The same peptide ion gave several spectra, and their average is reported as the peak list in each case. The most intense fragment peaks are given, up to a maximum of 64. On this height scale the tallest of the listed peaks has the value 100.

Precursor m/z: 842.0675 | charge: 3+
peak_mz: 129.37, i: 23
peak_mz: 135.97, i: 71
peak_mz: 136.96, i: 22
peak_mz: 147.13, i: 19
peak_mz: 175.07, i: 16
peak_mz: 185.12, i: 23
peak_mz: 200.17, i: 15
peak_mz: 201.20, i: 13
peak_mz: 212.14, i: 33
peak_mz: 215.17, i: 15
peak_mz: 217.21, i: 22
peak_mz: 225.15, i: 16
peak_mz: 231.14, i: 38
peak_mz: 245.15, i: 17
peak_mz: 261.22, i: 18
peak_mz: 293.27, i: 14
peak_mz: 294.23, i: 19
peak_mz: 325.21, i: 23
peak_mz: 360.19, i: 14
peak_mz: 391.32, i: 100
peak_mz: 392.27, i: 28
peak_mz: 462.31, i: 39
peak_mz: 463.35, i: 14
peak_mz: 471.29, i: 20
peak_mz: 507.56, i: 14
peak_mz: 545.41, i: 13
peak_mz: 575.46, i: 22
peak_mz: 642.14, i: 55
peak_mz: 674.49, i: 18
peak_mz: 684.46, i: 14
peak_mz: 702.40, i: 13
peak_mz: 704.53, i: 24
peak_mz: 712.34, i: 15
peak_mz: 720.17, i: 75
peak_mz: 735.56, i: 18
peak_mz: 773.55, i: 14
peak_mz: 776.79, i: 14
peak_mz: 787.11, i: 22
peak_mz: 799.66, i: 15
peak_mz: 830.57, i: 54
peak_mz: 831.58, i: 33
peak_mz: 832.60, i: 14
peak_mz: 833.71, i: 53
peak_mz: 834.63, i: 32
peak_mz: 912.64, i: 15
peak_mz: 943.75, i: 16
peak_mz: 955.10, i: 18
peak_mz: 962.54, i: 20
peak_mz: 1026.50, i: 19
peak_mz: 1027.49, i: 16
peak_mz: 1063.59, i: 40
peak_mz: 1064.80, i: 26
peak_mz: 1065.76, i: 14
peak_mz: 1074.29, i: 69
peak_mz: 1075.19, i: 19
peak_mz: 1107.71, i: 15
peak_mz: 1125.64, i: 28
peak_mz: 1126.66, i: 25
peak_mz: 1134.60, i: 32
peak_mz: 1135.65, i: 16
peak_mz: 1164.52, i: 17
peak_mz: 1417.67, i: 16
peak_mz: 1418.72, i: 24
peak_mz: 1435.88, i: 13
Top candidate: DDFPNIYSHSTLATEEELAPFK (firm, 99%)
Chemical formula: C114H166N26O39 | Monoisotopic mass: 2523.1805 Da | Share of listed intensity explained: 48% | Bond coverage: 16 of 21 | Order taken from the database: P4-I6, S10-L12
What each peak is:
ion	m/z
Imm-Y	135.97
y1+	147.13
b2+	231.14
y2+	294.23
b3-H2O+	360.19
y3+	391.32
y3+ 13C	392.27
y4+	462.31
y4+ 13C	463.35
b9++	545.41
y5+	575.46
b6-H2O+ or y18+++	684.46
b6+	702.40
y6+	704.53
y14++	787.11
y15++	830.57
y7+	833.71
y7+ 13C	834.63
y8+	962.54
y9+	1063.59
y19++	1074.29
y10+	1134.60
y10+ 13C	1135.65
y13+	1435.88

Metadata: The material is from Zea mays. Precursor fragmentation: HCD. The fragment scans are low resolution (about ±0.5 m/z).